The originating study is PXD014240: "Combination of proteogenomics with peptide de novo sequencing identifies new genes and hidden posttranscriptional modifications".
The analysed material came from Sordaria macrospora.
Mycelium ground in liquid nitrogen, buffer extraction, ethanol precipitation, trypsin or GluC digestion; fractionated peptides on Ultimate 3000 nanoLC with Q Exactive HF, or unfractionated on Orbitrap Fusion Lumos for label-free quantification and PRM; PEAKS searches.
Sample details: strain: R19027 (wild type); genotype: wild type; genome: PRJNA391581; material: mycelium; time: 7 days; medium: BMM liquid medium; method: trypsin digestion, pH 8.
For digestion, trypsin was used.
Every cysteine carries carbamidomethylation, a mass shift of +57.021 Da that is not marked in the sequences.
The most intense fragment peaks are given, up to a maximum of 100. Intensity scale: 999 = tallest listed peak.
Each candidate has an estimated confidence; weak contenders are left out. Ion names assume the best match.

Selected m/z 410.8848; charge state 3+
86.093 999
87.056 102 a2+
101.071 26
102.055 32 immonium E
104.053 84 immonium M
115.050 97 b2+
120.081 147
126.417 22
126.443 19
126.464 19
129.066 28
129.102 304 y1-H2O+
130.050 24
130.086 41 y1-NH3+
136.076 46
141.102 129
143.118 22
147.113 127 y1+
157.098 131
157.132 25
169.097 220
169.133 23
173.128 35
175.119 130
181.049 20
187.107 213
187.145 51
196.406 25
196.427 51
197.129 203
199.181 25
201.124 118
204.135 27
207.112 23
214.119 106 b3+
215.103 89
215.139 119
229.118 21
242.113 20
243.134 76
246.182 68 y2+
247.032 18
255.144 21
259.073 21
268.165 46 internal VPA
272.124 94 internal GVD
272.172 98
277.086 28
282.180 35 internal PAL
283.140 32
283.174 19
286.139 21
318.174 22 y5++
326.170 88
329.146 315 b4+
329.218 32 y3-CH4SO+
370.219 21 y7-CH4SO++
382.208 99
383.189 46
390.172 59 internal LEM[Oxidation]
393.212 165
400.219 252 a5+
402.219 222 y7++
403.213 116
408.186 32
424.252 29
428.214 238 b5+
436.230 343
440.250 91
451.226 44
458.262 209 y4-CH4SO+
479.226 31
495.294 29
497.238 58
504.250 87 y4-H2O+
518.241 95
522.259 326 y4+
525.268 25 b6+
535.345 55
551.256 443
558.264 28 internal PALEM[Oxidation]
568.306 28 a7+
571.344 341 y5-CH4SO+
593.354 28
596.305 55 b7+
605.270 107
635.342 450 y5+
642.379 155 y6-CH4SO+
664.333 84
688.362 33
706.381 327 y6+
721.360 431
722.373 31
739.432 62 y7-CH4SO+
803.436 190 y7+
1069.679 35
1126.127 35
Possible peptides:
* GGVDVPALEM[Oxidation]VK: 99%
PTMs: oxidation on M10; Theoretical neutral mass: 1229.6326 Da; Precursor error: -0.0 ppm; Intensity explained: 44%; Bond coverage: 9 of 11; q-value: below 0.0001; Protein: 5-methyltetrahydropteroyltriglutamate--homocysteine S-methyltransferase (SMACR_05345, A0A8S8ZWH3); Species: Sordaria macrospora; Precursor neutral mass: 1229.633 Da